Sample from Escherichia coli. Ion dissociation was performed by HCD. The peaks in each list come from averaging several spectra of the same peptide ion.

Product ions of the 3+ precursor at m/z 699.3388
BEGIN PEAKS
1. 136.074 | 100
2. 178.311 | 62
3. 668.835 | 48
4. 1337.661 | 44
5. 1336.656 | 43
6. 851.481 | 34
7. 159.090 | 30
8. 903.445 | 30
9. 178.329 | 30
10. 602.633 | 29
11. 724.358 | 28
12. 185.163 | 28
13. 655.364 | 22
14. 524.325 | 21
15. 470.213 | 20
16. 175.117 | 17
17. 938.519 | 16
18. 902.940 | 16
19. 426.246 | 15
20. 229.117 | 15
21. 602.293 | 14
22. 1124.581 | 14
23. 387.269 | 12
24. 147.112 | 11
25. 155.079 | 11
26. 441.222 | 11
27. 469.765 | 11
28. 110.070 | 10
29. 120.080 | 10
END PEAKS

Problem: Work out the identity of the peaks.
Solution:
  136.074 immonium Y
  668.835 y12++
  1337.661 y12 M+1
  1336.656 y12
  851.481 y7
  159.090 immonium W
  903.445 y16++ M+1
  602.633 y16+++ M+1
  724.358 y13-NH3++
  655.364 y5
  524.325 y4
  175.117 y1
  938.519 y8
  902.940 y16++
  426.246 y7++
  602.293 y16+++
  1124.581 y10
  387.269 y3
  155.079 int PG
  469.765 y8++
  110.070 immonium H

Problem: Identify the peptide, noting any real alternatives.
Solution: GAYPGWQPDAN(deam)SPVMHLVR [99%]